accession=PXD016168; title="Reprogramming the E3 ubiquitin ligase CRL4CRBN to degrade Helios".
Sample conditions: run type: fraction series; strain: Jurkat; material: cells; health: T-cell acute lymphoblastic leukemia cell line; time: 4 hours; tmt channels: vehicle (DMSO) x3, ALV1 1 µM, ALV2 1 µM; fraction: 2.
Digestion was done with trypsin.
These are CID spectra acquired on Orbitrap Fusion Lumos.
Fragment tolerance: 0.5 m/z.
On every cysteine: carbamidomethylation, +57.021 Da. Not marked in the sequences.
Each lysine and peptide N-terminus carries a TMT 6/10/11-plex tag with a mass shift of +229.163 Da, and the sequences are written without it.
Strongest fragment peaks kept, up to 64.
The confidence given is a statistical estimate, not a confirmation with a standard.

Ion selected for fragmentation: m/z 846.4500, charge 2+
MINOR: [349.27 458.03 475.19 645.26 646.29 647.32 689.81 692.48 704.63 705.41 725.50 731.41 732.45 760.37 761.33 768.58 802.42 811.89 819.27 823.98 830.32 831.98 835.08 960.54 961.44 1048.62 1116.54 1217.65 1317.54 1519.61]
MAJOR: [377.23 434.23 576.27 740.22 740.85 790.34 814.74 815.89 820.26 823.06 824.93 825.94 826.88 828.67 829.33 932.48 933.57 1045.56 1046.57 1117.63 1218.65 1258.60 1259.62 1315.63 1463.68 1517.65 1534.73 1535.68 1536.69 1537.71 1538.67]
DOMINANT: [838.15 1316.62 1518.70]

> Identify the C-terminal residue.
Arginine, i.e. R.

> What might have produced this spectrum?
FGPNSSLLATGGADR
Confidence: 99%

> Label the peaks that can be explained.
377.23  b1
1315.63  y14
434.23  b2
1045.56  b8
932.48  b7
1517.65  b14
576.27  y6
1258.60  y13
819.27  b6
647.32  y7
1116.54  b9
645.26  b4
760.37  y8
960.54  y10
1217.65  b10
349.27  a1
802.42  b6-NH3
732.45  b5
475.19  y5